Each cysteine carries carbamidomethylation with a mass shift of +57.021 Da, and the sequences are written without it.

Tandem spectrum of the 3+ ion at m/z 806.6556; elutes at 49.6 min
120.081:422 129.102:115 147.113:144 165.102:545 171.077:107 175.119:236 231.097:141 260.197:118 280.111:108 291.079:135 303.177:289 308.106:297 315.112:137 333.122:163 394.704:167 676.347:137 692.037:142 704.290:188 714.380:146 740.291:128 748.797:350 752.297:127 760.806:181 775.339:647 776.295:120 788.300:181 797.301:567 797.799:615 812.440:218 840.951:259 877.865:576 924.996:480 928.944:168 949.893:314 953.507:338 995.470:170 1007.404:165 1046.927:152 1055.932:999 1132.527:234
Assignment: FCPDGSP(+15.99)SECHEHADCVLER (unlikely, 30%)
Measured neutral mass: 2416.945 Da
Interpreted peaks: 175.119 is y1 | 676.347 is y5 | 877.865 is y14^2 | 949.893 is y16^2 | 1007.404 is y17^2 | 1055.932 is y18^2 | 704.290 is y18^3 | 308.106 is b2 | 1046.927 is y18-H2O^2 | 280.111 is a2 | 120.081 is imm(F)

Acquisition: The sample was prepared from Homo sapiens. Conditions of this sample: material: intervertebral disc; extract: 4M guanidine hydrochloride extract, tryptic peptides; fraction: high pH reversed-phase fraction 2. Digested with trypsin. Instrument used: Orbitrap Fusion Lumos. Fragmentation used: HCD.